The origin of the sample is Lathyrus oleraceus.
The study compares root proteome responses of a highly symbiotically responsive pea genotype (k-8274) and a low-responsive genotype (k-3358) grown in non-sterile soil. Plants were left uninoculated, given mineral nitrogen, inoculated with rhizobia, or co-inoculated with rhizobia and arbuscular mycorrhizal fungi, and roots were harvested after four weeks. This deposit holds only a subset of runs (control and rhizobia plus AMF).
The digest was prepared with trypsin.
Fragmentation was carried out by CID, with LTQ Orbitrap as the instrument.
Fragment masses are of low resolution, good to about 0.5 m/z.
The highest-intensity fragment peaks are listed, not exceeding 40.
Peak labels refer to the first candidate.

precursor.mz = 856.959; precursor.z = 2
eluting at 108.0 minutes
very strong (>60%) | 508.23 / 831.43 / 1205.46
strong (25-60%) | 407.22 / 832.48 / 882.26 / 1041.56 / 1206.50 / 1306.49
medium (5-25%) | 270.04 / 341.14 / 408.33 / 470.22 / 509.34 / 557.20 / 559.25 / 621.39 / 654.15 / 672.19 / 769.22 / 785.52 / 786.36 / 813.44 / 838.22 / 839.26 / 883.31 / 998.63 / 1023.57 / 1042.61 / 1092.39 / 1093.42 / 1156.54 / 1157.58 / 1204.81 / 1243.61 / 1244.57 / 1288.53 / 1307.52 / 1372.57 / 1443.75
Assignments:
y3 +PYK: 407.22
y4 +T: 508.23
y5 +L: 621.39
y7 +PL: 831.43
y9 +PI: 1041.56
y10 +D: 1156.54
y11 +S: 1243.61
y12 +E: 1372.57
y13 +A: 1443.75
b3 +[+42.0106]-AGV: 270.04
b4 +A: 341.14
b5 +E: 470.22
b6 +S: 557.20
b7 +D: 672.19
b8 +P: 769.22
b9 +I: 882.26
b11 +PL: 1092.39
b12 +L: 1205.46
b13 +T: 1306.49
y7-H2O: 813.44
y9-H2O: 1023.57
b7-H2O: 654.15
b13-H2O: 1288.53
y3 iso1: 408.33
y4 iso1: 509.34
y7 iso1: 832.48
b9 iso1: 883.31
y9 iso1: 1042.61
b11 iso1: 1093.42
y10 iso1: 1157.58
b12 iso1: 1206.50
y11 iso1: 1244.57
b13 iso1: 1307.52
Possible identities: {"[+42.0106]-AGVAESDPIPLLTPYK": "very strong"}
PTMs: acetylation on the N-terminus
Bonds covered: 10 of 15
Source protein: 12-oxophytodienoate reductase 2 (KIW84_025556, A0A9D5BAX1)
Protein positions: 2-17